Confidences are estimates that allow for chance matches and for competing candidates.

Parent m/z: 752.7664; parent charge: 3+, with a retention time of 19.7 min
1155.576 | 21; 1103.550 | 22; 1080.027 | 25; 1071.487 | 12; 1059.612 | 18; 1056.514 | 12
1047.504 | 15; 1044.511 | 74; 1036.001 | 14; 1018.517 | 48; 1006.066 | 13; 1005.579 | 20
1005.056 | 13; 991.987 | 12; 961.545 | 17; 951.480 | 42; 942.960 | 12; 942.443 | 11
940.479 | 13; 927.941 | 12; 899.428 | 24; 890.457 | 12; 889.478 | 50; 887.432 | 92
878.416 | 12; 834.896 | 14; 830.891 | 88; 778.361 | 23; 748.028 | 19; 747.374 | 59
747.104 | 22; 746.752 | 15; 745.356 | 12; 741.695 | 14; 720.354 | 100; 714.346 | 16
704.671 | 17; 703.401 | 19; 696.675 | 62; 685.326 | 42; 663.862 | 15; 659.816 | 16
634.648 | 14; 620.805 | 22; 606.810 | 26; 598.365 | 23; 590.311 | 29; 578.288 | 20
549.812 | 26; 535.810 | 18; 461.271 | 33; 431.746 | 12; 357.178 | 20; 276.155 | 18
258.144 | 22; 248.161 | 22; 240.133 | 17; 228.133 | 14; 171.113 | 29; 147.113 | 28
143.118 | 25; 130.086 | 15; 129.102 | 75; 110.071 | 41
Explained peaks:
147.11  y(1)+
248.16  y(2)+
1059.61  y(9)+
431.75  b(7)++
961.55  b(8)+
549.81  b(9)++
663.86  b(11)++
1005.06  b(17)++
129.10  y(1)-H2O+
130.09  y(1)-NH3+
746.75  precursor-H2O+++
747.10  precursor-NH3+++
110.07  imm H
Matches:
1) VILREHNVHVELKQIAETK (strong)
Modified residues: none; Molecular formula: C100H170N30O29; Calculated monoisotopic mass: 2255.2750 Da; Error: +1.0 ppm; Cleavages seen: 7 of 18; Measured neutral mass: 2255.277 Da; Residues the ladder does not order: V1-N7, L12-E17
Probable second peptide in the scan: VAGEKLGNGNYHEWIEGKEK [z=3] - b(2)+ 171.11, b(3)+ 228.13, y(2)+ 276.16, b(4)+ 357.18, y(4)+ 461.27, y(5)+ 590.31, y(6)+ 703.40, y(7)+ 889.48, b(10)+ 940.48, y(8)+ 1018.52, b(11)+ 1103.55, y(9)+ 1155.58

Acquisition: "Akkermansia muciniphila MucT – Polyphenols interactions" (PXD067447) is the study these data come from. Source organism: Akkermansia muciniphila ATCC BAA-835. Experimental condition: strain: MucT (ATCC BAA-835); material: cells; medium: basal medium; treatment: vehicle control; time: 21 h. Digestion of the proteins employed trypsin. The mass spectrometer used was Orbitrap Exploris 480, with HCD as the fragmentation method.